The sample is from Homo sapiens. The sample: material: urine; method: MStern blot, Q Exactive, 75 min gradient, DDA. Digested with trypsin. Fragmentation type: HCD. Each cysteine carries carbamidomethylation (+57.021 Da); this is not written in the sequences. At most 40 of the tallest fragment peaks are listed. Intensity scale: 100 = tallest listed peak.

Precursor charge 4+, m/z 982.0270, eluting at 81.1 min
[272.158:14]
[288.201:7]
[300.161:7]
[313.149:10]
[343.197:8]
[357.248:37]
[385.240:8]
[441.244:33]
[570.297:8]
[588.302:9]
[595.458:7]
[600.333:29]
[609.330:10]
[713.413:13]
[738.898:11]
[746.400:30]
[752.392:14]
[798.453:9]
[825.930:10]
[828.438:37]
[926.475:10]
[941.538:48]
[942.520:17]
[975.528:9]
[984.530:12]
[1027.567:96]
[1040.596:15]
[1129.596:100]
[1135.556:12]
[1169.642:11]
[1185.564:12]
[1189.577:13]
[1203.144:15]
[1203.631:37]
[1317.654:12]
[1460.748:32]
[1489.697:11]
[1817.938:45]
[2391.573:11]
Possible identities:
1. AILDKLHNLNSNWFPAGSKPFIYQEVIDLGGEPIK as its M+1 isotope	0.85
PTMs: none
Calculated monoisotopic mass: 3923.0622 Da
Intensity explained: 53%
Annotation:
272.158: y5++
313.149: int PAGS
357.248: y3+
441.244: int PAGSK
600.333: y6+
713.413: y7+
828.438: y8+
941.538: y9+
1040.596: y10+
1129.596: y21++
1169.642: y11+
1203.144: y22++
1460.748: y13+
1817.938: y16+